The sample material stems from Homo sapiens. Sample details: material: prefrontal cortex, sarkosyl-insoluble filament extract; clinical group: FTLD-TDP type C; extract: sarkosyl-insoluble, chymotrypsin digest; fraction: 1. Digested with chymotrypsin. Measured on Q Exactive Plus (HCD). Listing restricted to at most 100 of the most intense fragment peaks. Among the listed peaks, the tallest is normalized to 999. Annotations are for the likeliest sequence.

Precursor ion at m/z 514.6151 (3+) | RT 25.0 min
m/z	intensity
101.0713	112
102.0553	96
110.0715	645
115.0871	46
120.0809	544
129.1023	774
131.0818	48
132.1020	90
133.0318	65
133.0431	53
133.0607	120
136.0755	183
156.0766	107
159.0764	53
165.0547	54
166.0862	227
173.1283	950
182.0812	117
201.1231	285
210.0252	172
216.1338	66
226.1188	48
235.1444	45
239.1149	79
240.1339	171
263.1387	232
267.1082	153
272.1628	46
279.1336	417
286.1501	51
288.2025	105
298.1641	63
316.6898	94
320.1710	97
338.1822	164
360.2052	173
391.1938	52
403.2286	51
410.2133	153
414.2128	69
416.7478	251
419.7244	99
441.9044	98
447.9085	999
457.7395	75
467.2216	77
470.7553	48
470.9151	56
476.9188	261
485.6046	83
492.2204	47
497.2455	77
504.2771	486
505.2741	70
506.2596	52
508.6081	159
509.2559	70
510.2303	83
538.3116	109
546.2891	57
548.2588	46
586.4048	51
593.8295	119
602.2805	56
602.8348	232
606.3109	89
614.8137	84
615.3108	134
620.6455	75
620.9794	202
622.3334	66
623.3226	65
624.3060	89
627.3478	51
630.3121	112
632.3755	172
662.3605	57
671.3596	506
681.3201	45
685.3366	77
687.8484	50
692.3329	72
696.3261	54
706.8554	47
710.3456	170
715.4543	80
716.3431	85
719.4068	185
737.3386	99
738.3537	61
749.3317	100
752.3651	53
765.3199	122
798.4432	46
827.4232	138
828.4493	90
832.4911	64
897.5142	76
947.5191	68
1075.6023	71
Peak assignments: 132.1020 (y1 +L); 288.2025 (y2 +R); 403.2286 (y3 +D); 504.2771 (y4 +T); 632.3755 (y5 +K); 316.6898 (y5++); 719.4068 (y6 +S); 360.2052 (y6++); 832.4911 (y7 +L); 416.7478 (y7++); 947.5191 (y8 +D); 1075.6023 (y9 +K); 538.3116 (y9++); 602.8348 (y10++ +E); 671.3596 (y11++ +H); 447.9085 (y11+++); 485.6046 (y12+++ +L); 201.1231 (b2 +SL); 338.1822 (b3 +H); 467.2216 (b4 +E); 298.1641 (b5++ +K); 710.3456 (b6 +D); 593.8295 (y10-H2O++); 662.3605 (y11-H2O++); 320.1710 (b3-H2O); 692.3329 (b6-H2O); 173.1283 (a2); 508.6081 (p-H2O+++); 510.2303 (HEKD internal); 102.0553 (imm. E); 110.0715 (imm. H)
Shortlist:
1. SLHEKDLSKTDRL, probability 99%
Modified residues: none | Elemental formula: C65H112N20O23 | Mass error: +1.7 ppm | Explained intensity: 47% | Bonds covered: 12 of 12 | Protein's organism: Homo sapiens